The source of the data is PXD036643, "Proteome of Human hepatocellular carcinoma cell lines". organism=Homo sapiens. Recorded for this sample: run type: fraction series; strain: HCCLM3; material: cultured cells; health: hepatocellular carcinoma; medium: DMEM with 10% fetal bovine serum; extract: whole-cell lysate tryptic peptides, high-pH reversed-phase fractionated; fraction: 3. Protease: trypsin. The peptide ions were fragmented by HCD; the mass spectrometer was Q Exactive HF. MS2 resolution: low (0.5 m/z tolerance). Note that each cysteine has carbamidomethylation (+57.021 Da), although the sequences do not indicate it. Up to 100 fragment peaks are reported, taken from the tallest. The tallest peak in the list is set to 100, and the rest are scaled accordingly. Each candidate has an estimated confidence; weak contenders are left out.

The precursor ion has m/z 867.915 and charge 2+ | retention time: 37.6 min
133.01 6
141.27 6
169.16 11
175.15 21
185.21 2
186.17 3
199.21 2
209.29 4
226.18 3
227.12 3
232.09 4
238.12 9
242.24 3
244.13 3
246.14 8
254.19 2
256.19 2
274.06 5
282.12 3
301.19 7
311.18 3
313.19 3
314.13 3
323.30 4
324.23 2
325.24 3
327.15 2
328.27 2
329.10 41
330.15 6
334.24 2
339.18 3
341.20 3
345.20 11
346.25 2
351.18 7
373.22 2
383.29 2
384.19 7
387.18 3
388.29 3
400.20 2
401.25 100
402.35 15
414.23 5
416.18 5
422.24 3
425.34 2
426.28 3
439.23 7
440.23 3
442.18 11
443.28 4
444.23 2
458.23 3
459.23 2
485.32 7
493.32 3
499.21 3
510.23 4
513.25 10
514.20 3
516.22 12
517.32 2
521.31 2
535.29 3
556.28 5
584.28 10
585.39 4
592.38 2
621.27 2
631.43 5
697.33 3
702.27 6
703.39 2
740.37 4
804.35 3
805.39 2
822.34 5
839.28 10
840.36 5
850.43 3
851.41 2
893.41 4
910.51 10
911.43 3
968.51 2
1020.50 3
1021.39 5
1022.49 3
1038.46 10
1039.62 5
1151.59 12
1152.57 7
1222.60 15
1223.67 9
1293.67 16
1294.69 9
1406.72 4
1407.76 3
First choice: PACLAALQAHADDPER
Confidence in the match: confident, 99%
Not ruled out: none close
Modified residues: only the fixed ones
Intensity explained: 68%
Backbone bonds with an ion: 13 of 15
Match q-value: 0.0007
From protein: Deoxyhypusine hydroxylase (DOHH, Q9BU89)
Location: 252-267
Organism: Homo sapiens
Observed mass: 1733.815 Da
Residues whose order the peaks leave open: P1-A2, P14-E15
Peaks accounted for: y(3) (401.25) | b(3) (329.10) | y(1) (175.15) | y(12) (1293.67) | y(11) (1222.60) | y(3) M+1 (402.35) | y(10) (1151.59) | y(4) (516.22) | b(2) (169.16) | b(4) (442.18) | y(8) (910.51) | y(9) (1038.46) | b(5) (513.25) | y(7) (839.28) | b(6) (584.28) | y(12) M+1 (1294.69) | y(11) M+1 (1223.67) | y(3)-NH3 (384.19) | y(10) M+1 (1152.57) | a(3) (301.19) | a(5) (485.32) | y(6) (702.27) | y(9) M+1 (1039.62) | y(7) M+1 (840.36) | y(7)-NH3 (822.34) | a(4) (414.23) | a(6) (556.28) | y(5) (631.43) | y(13) (1406.72) | b(6) M+1 (585.39) | b(4) M+1 (443.28) | y(8)-NH3 (893.41) | y(4)-NH3 (499.21) | y(8) M+1 (911.43) | b(5) M+1 (514.20) | y(13) M+1 (1407.76) | b(3)-H2O (311.18) | y(9)-H2O (1020.50) | b(7) (697.33) | y(4) M+1 (517.32) | y(3)-H2O (383.29) | y(6) M+1 (703.39)